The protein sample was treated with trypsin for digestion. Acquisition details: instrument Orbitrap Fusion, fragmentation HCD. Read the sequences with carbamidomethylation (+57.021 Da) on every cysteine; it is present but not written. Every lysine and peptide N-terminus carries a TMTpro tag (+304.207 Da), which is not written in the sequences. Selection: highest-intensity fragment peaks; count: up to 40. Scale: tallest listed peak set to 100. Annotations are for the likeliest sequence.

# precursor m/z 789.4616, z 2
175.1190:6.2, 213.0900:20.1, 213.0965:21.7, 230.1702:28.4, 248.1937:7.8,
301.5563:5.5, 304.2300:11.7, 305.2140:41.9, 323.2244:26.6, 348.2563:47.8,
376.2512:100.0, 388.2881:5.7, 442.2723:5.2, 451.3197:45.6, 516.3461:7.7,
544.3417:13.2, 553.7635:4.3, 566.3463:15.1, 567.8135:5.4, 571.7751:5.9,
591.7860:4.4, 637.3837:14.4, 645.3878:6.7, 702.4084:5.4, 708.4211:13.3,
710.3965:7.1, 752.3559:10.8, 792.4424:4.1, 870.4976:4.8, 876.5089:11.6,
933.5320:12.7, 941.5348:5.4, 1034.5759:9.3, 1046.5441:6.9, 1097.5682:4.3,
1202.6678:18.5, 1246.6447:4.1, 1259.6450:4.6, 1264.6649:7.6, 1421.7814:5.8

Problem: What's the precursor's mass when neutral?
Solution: First m/z − 1.00728, then × 2: 1576.909 Da.

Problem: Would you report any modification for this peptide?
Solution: Nope.

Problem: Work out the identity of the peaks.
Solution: 451.3197 is y1 | 566.3463 is y2 | 637.3837 is y3 | 708.4211 is y4 | 876.5089 is y6 | 933.5320 is y7 | 1034.5759 is y8 | 1202.6678 is y10 | 376.2512 is b1 | 544.3417 is b3 | 645.3878 is b4 | 702.4084 is b5 | 870.4976 is b7 | 941.5348 is b8 | 348.2563 is a1 | 516.3461 is a3 | 305.2140 is whole tag

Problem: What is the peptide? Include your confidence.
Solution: APATGPAAADK
Match probability: 99%